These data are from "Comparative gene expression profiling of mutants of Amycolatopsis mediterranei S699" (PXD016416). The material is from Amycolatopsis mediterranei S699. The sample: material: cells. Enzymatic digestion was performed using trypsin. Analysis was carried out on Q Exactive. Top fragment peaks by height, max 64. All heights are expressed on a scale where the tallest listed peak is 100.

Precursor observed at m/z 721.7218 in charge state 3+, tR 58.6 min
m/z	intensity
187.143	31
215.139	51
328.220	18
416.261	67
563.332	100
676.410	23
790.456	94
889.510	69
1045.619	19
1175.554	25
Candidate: TLLFGPSSDAEGVVNLFGALR
Reliability: highly likely
Modifications: none | Elemental formula: C98H155N25O30 | Monoisotopic mass: 2162.1372 Da | Share of listed intensity explained: 100% | Backbone bonds with an ion: 9 of 20 | From protein: Inosine 5-monophosphate dehydrogenase (RAM_03950, A0A9R0NRF6) | Order not fixed by the main ion series: T1-L2, F4-E11, G18-R21
Matched peaks: 187.143 = a2; 215.139 = b2; 328.220 = b3; 416.261 = y4; 563.332 = y5; 676.410 = y6; 790.456 = y7; 889.510 = y8; 1045.619 = y10; 1175.554 = b12